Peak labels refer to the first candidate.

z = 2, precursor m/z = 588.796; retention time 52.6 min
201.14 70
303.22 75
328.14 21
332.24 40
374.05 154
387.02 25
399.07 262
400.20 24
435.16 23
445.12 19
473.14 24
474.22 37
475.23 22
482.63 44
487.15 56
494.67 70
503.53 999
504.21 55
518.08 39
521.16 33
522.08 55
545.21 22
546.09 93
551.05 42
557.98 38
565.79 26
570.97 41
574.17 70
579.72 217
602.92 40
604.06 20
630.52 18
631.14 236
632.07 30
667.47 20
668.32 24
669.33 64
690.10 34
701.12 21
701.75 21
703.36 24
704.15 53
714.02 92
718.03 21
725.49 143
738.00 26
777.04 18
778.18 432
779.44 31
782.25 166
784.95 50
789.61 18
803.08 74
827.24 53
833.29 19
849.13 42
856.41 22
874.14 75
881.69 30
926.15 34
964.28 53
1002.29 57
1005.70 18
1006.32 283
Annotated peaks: 503.53 is y8²⁺, 778.18 is y7, 1006.32 is y8, 399.07 is b3, 631.14 is y6, 579.72 is prec-H2O²⁺, 374.05 is y3, 546.09 is b4, 574.17 is y5, 1002.29 is b9, 487.15 is y4, 518.08 is a4, 690.10 is b6, 632.07 is y6+i, 400.20 is b3+i
Putative IDs: {"AVC[+125.0477]FGSLAQR": 0.99}
Theoretical neutral mass: 1175.5757 Da
Explained intensity: 59%
Backbone bonds with an ion: 7 of 9
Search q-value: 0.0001
Precursor neutral mass: 1175.577 Da
Residues the ladder does not order: A1-V2, A8-Q9

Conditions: Digested with trypsin. Instrument and fragmentation method: Orbitrap Fusion Lumos, CID. Fragment m/z values are accurate only to about 0.5.